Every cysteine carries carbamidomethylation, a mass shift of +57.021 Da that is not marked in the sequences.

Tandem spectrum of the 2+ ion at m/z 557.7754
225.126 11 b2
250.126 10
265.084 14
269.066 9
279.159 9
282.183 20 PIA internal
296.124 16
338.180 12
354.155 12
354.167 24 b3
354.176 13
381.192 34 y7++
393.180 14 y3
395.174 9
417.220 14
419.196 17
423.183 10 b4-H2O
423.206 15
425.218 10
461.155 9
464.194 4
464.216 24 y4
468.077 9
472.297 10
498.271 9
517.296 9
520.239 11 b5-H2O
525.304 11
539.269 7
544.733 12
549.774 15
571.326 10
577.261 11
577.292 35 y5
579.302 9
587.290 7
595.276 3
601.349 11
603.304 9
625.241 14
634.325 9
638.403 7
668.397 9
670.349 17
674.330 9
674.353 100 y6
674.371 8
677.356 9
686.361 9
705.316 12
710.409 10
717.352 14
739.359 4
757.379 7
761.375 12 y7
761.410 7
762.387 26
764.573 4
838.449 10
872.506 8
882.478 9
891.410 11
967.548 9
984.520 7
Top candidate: [Gln->pyro-Glu]-QIESPIADMK, probability 99%
PTMs: cyclisation to pyroglutamate on the N-terminus; Explained intensity: 35%; Bonds covered: 6 of 9; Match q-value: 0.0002; Protein: Probable cytosol aminopeptidase (pepA, Q9A7M9); Organism: Caulobacter vibrioides; Precursor neutral mass: 1113.536 Da; Order not fixed by the main ion series: Q1-I2, D8-K10

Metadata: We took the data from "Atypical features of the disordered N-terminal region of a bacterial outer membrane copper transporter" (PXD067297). The origin of the sample is Caulobacter vibrioides NA1000. Experimental condition: strain: NA1000; medium: PYE. The digestion used trypsin. Tandem mass spectra were obtained on timsTOF Pro.